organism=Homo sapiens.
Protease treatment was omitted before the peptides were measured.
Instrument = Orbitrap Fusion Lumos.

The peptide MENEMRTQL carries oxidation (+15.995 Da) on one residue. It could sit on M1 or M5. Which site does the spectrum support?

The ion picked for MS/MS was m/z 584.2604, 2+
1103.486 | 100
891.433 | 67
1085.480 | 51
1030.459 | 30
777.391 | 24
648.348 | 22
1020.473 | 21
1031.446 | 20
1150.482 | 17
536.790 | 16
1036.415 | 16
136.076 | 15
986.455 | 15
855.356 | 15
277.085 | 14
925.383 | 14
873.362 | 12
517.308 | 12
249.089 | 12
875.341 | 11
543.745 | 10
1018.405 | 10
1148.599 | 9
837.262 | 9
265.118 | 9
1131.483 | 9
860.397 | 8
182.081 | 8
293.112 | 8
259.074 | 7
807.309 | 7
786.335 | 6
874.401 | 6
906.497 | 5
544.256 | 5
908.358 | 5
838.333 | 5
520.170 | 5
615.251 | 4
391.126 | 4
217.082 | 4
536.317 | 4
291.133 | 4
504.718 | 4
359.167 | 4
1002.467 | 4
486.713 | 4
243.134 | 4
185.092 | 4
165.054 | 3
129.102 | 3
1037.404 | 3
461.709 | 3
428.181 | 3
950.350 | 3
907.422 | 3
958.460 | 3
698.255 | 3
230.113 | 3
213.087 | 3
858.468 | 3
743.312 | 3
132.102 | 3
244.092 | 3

When tested against y5 at 648.348, y6 at 777.391 and y7 at 891.433, the placement at M1 holds and the placement at M5 does not. Modification site M1, peptide M(ox)ENEMRTQL.

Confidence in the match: 99%
Fragment annotation: y1 = 132.102, b2-CH4SO = 213.087, y2-NH3 = 243.134, a2 = 249.089, b2-H2O = 259.074, b2 = 277.085, b3 = 391.126, y4 = 517.308, b4 = 520.170, y5 = 648.348, b6-CH4SO = 743.312, y6 = 777.391, b6 = 807.309, y7-NH3 = 874.401, y7 = 891.433, b7 = 908.358, y8-H2O = 1002.467, b8-H2O = 1018.405, y8 = 1020.473, b8 = 1036.415